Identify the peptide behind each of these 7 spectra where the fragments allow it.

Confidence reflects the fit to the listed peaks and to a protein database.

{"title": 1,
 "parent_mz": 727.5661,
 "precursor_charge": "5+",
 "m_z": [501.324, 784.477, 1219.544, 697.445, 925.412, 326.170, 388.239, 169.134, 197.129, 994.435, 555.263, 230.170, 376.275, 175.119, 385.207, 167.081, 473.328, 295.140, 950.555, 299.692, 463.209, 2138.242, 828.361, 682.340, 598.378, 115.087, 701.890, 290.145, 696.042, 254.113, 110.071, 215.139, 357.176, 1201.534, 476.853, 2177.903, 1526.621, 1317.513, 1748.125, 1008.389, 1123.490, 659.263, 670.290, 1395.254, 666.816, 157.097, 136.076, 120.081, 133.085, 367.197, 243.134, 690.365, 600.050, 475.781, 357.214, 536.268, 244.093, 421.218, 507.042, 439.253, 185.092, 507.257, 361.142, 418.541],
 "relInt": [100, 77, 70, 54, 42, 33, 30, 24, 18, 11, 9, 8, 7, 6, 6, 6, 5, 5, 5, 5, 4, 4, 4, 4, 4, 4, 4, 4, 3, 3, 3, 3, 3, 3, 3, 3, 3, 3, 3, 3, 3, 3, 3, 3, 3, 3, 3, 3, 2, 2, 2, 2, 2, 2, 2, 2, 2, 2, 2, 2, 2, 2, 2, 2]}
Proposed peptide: [+229.1629]-SALPVSPSISSAPVPVEIENLPQS[+79.9663]PGTDQHDR
Confidence in the match: 90%
Monoisotopic mass: 3632.7926 Da; Share of listed intensity explained: 86%; Protein's organism: Homo sapiens; Observed mass: 3632.794 Da; Stretches of unproven order: S1-A2, P7-L21, P22-S24, G26-T27, Q29-H30
Annotation: 501.32 (b3) | 784.48 (b6) | 1219.54 (y11-H3PO4) | 697.45 (b5) | 925.41 (y8) | 326.17 (internal PVE) | 388.24 (b2) | 169.13 (internal PV-CO) | 197.13 (internal PV) | 994.44 (y9-H3PO4) | 555.26 (y4) | 230.17 (tag ion) | 175.12 (y1) | 385.21 (internal SPSI) | 167.08 (internal SP-H2O) | 473.33 (a3) | 950.56 (b8-H2O) | 463.21 (y8(2+)) | 828.36 (y7) | 682.34 (internal PVEIEN) | 598.38 (b4) | 290.15 (y2) | 110.07 (Imm-H) | 215.14 (internal EI-CO) | 357.18 (internal IEN) | 1317.51 (y11) | 659.26 (y11(2+)) | 670.29 (y5) | 666.82 (y12-H3PO4(2+)) | 157.10 (internal SP-CO) | 243.13 (internal EI) | 244.09 (internal EN) | 439.25 (internal PVEI) | 185.09 (internal SP)

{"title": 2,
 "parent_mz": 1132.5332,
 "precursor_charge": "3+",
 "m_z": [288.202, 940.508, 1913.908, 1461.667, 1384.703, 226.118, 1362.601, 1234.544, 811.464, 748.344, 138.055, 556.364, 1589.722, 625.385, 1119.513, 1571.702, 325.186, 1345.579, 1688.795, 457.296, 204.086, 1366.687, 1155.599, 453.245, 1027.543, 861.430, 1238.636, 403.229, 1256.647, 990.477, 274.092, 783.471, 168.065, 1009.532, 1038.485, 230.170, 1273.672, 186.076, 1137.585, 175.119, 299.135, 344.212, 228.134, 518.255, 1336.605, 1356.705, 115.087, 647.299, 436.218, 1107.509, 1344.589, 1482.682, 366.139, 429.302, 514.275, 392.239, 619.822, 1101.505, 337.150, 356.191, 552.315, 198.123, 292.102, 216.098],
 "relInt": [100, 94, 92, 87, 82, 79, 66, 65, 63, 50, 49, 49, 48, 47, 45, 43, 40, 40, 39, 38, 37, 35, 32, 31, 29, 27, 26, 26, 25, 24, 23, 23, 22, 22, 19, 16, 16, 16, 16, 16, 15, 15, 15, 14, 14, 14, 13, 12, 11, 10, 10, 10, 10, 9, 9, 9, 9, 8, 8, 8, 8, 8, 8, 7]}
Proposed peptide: [+229.1629]-NLVS[+79.9663]WESQTQPQVQVQDEEITEDDLR
Confidence in the match: 99%
Monoisotopic mass: 3394.5769 Da; Share of listed intensity explained: 80%; Protein's organism: Homo sapiens; Observed mass: 3394.578 Da; Stretches of unproven order: S4-E6, S7-Q10, P11-Q12
Annotation: 288.20 (y2) | 940.51 (b6-H3PO4) | 1913.91 (y16) | 1461.67 (y12) | 1384.70 (b10-H3PO4) | 226.12 (internal QP) | 1362.60 (y11) | 1234.54 (y10) | 811.46 (b5-H3PO4) | 748.34 (y6) | 556.36 (b3) | 1589.72 (y13) | 625.39 (b4-H3PO4) | 1119.51 (y9) | 1571.70 (y13-H2O) | 325.19 (internal PQV) | 1345.58 (y11-NH3) | 1688.80 (y14) | 457.30 (b2) | 1155.60 (b8-H3PO4) | 453.25 (internal QPQV) | 1027.54 (b7-H3PO4) | 861.43 (y7) | 403.23 (y3) | 1256.65 (b9-H3PO4) | 990.48 (y8) | 1038.49 (b6) | 230.17 (tag ion) | 175.12 (y1) | 344.21 (b1) | 228.13 (internal QV) | 518.26 (y4) | 1336.61 (b9-H2O) | 647.30 (y5) | 1107.51 (b7-H2O) | 1344.59 (y11-H2O) | 1482.68 (b10) | 429.30 (a2) | 1101.51 (y9-H2O) | 356.19 (internal QVQ) | 552.32 (internal PQVQV) | 198.12 (internal QP-CO) | 216.10 (internal SQ)

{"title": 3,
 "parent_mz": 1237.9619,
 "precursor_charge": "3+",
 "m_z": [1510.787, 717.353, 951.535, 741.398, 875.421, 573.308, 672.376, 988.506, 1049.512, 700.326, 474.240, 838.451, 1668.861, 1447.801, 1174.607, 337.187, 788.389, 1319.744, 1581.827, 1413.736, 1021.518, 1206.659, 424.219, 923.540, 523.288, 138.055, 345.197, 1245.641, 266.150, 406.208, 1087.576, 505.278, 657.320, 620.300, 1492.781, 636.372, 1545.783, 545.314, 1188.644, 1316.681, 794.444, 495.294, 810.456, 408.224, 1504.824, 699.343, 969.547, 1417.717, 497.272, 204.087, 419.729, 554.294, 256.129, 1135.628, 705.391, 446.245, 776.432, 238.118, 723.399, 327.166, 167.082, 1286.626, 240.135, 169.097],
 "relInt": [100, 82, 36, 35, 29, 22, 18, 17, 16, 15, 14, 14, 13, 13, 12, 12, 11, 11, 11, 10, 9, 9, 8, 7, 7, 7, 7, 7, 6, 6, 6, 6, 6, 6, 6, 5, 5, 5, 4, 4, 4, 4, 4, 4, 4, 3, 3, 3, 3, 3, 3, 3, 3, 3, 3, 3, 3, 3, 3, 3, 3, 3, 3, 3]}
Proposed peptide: [+229.1629]-DEVVS[+79.9663]PLPSALQGPSGSLSAPPAASVISAPPSSSSR
Confidence in the match: 99%
Monoisotopic mass: 3710.8607 Da; Share of listed intensity explained: 89%; Protein's organism: Homo sapiens; Observed mass: 3710.864 Da; Stretches of unproven order: S5-L7, P8-L11, G13-L18, P31-R36
Annotation: 1510.79 (y16) | 717.35 (y7) | 951.54 (b7-H3PO4) | 741.40 (b5-H3PO4) | 875.42 (y9) | 573.31 (b3) | 672.38 (b4) | 988.51 (y10) | 1049.51 (b7) | 700.33 (y7-NH3) | 474.24 (b2) | 838.45 (b6-H3PO4) | 1668.86 (y18) | 1447.80 (b12-H3PO4) | 1174.61 (y12) | 337.19 (internal APPA) | 788.39 (y8) | 1319.74 (b11-H3PO4) | 1581.83 (y17) | 1413.74 (y15) | 1021.52 (a7) | 1206.66 (b10-H3PO4) | 424.22 (internal PPAAS) | 523.29 (internal PPAASV) | 345.20 (b1) | 1245.64 (y13) | 266.15 (internal APP) | 1087.58 (y11) | 620.30 (y6) | 1492.78 (y16-H2O) | 1545.78 (b12) | 545.31 (a3) | 1316.68 (y14) | 1504.82 (b13-H3PO4) | 699.34 (y7-H2O) | 1417.72 (b11) | 497.27 (internal PSALQ) | 554.29 (internal PSALQG) | 256.13 (internal PSA) | 1135.63 (b9-H3PO4) | 446.25 (a2) | 238.12 (internal PSA-H2O) | 327.17 (internal PAAS) | 1286.63 (b10-H2O) | 240.14 (internal PAA) | 169.10 (internal AP)

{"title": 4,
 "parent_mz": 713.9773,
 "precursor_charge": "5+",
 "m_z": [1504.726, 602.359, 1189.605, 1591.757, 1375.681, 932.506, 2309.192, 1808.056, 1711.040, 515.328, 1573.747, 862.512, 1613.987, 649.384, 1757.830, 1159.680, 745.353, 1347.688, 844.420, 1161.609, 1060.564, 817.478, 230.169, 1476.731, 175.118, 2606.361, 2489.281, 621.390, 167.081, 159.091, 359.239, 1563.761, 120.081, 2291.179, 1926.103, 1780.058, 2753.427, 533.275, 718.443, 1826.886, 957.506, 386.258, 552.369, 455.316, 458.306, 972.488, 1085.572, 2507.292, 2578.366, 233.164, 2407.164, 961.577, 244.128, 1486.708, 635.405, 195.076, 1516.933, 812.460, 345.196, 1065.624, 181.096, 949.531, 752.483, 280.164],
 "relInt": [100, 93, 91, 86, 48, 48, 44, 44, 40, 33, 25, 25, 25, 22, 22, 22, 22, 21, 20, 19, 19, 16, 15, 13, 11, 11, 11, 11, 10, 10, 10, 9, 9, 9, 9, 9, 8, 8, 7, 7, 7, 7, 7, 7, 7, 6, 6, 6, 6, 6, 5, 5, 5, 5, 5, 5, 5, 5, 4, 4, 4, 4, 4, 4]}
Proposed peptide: [+229.1629]-DK[+229.1629]DDQEWESPS[+79.9663]PPK[+229.1629]PTVFISGVIAR
Confidence in the match: 98%
Monoisotopic mass: 3564.8474 Da; Share of listed intensity explained: 79%; Protein's organism: Homo sapiens; Observed mass: 3564.850 Da; Stretches of unproven order: K2-D3, P10-S11, P15-T16, F18-I19, I23-A24
Annotation: 1504.73 (b8) | 602.36 (y6) | 1189.61 (b6) | 1591.76 (b9) | 1375.68 (b7) | 932.51 (b4) | 2309.19 (b14-H3PO4) | 1711.04 (y14) | 515.33 (y5) | 1573.75 (b9-H2O) | 862.51 (y8) | 1613.99 (y13) | 1757.83 (b11-H3PO4) | 1159.68 (y11) | 1347.69 (a7) | 1161.61 (a6) | 1060.56 (b5) | 817.48 (b3) | 230.17 (tag ion) | 1476.73 (a8) | 175.12 (y1) | 2606.36 (b17-H3PO4) | 159.09 (Imm-W) | 359.24 (y3) | 1563.76 (a9) | 120.08 (Imm-F) | 1780.06 (y15-H3PO4) | 2753.43 (b18-H3PO4) | 552.37 (internal PPK[+229.1629]) | 455.32 (internal PK[+229.1629]) | 458.31 (y4) | 2507.29 (b16-H3PO4) | 2407.16 (b14) | 961.58 (y9) | 244.13 (internal SGV) | 1486.71 (b8-H2O) | 1516.93 (y12) | 345.20 (b1) | 752.48 (internal PK[+229.1629]PTV)

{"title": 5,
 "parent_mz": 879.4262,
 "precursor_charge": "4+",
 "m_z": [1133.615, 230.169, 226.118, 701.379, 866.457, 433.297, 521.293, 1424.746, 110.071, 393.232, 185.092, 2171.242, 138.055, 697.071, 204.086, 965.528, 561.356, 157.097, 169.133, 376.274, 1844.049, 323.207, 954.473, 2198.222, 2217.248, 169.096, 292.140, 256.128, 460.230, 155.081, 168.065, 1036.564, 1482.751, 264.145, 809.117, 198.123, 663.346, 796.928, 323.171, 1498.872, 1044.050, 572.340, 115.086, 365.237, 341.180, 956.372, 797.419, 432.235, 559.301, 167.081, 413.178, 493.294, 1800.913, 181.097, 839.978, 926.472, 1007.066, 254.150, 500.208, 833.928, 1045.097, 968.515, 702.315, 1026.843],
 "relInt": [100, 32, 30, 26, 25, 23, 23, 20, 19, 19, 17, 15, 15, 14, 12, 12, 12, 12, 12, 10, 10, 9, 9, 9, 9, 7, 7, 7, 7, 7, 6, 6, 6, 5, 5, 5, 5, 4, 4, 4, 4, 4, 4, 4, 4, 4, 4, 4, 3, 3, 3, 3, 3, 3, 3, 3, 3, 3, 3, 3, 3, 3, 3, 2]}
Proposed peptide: [+42.0106]-AAPSPSGGGGSGGGSGSGTPGPVGSPAPGHPAVSSMQGK[+229.1629]
Confidence in the match: 90%
Monoisotopic mass: 3513.6746 Da; Share of listed intensity explained: 58%; Protein's organism: Homo sapiens; Observed mass: 3513.676 Da; Stretches of unproven order: A1-A2, P3-T19, P20-S25, P26-A27, P28-H30, S34-M36
Annotation: 1133.62 (y9) | 230.17 (tag ion) | 226.12 (internal APG) | 866.46 (y6) | 433.30 (y2) | 1424.75 (y12) | 110.07 (Imm-H) | 185.09 (b2) | 965.53 (y7) | 561.36 (y3) | 157.10 (a2) | 376.27 (y1) | 169.10 (internal AP) | 292.14 (internal PGH) | 256.13 (internal APS) | 460.23 (internal PAPGH) | 155.08 (internal PG) | 1036.56 (y8) | 796.93 (y14(2+)) | 323.17 (internal PAPG) | 1044.05 (y20(2+)) | 341.18 (internal PVGS) | 559.30 (internal PGHPAV) | 167.08 (b2-H2O) | 413.18 (internal PSGGGG) | 254.15 (a3)

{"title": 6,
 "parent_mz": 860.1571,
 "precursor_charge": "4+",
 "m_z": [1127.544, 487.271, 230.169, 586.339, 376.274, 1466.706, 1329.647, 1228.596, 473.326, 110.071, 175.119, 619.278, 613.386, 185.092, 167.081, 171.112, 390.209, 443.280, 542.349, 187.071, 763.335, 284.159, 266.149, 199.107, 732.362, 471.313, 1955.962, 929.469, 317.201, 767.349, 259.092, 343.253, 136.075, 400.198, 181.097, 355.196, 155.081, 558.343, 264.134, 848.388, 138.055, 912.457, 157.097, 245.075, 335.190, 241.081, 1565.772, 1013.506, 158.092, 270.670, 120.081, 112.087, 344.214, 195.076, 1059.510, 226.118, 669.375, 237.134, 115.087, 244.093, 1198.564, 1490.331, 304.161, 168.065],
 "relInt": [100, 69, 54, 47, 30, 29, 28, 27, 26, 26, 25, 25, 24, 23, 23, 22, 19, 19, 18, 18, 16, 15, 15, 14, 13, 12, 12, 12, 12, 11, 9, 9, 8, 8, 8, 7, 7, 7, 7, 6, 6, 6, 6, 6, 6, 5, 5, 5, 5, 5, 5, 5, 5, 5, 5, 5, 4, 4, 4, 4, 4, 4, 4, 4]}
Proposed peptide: [+229.1629]-SS[+79.9663]TVTGGEEPTPSVAYVHTTPGLPSGWEER
Confidence in the match: 50%
Also possible: [+229.1629]-SST[+79.9663]VTGGEEPTPSVAYVHTTPGLPSGWEER (35%)
Protein's organism: Homo sapiens; Observed mass: 3436.599 Da
Annotation (top candidate): 1127.54 (y10) | 487.27 (b3-H3PO4) | 230.17 (tag ion) | 586.34 (b4-H3PO4) | 1466.71 (y13) | 1329.65 (y12) | 1228.60 (y11) | 110.07 (Imm-H) | 175.12 (y1) | 619.28 (y4) | 185.09 (internal PS) | 167.08 (internal PS-H2O) | 171.11 (internal VA) | 187.07 (internal GE) | 763.34 (y6) | 284.16 (internal PSV) | 266.15 (internal PSV-H2O) | 199.11 (internal PT) | 317.20 (b1) | 767.35 (b5-H2O) | 259.09 (internal EE) | 136.08 (Imm-Y) | 400.20 (internal YVH) | 181.10 (internal PT-H2O) | 355.20 (internal PSVA) | 155.08 (internal PG) | 157.10 (internal PS-CO) | 241.08 (internal EE-H2O) | 1565.77 (y14) | 158.09 (y1-NH3) | 112.09 (Imm-R-NH3) | 1059.51 (b9-H3PO4) | 237.13 (internal VH) | 244.09 (internal GGE) | 304.16 (y2)

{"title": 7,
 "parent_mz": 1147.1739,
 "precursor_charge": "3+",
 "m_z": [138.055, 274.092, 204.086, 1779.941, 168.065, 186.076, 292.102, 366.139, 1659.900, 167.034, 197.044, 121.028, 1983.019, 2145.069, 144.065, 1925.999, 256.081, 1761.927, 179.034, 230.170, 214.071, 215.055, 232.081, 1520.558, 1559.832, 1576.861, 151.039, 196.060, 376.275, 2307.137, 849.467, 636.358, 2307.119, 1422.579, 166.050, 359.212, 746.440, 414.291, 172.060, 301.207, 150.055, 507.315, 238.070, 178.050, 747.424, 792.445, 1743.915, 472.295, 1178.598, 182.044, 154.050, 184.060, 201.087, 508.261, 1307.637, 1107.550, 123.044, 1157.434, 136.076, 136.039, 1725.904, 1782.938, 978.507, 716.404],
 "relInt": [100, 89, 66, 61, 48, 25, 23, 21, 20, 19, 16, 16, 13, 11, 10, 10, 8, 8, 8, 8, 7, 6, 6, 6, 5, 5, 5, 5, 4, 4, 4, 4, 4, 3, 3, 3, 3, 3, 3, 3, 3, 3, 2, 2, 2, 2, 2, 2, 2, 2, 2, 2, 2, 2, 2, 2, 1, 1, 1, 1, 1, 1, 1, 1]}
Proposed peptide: [+229.1629]-YDSY[+79.9663]SSYC[+57.0215]NAVAEAEIEAEEGGVEMK[+229.1629]
Confidence in the match: 30%
Also possible: [+229.1629]-YDSYS[+79.9663]SYC[+57.0215]NAVAEAEIEAEEGGVEMK[+229.1629] (30%); [+229.1629]-YDSYSSY[+79.9663]C[+57.0215]NAVAEAEIEAEEGGVEMK[+229.1629] (10%); [+229.1629]-YDS[+79.9663]YSSYC[+57.0215]NAVAEAEIEAEEGGVEMK[+229.1629] (10%)
Observed mass: 3438.500 Da
Annotation (top candidate): 230.17 (tag ion) | 1520.56 (b10) | 376.28 (y1) | 849.47 (y6) | 636.36 (y3) | 359.21 (y4-H2O(2+)) | 507.32 (y2) | 792.45 (y5) | 1178.60 (y9) | 508.26 (b2) | 1307.64 (y10) | 1107.55 (y8) | 1157.43 (b7-H2O) | 136.08 (Imm-Y) | 978.51 (y7)

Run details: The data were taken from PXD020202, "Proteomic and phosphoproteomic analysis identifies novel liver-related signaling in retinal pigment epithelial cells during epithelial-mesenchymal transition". The sample was taken from Homo sapiens. The study examines early signaling and protein abundance changes during epithelial-mesenchymal transition of human induced pluripotent stem cell-derived retinal pigment epithelium monolayers. EMT was induced by enzymatic dissociation or by co-treatment with TGF-beta and TNF-alpha, and the proteome and phosphoproteome were measured at 1 hour and 12 hours. Ten samples were multiplexed with TMT 10-plex. Digest: trypsin. The instrument in this experiment was Q Exactive. Charge deconvolution was applied to those fragments whose charge was readable.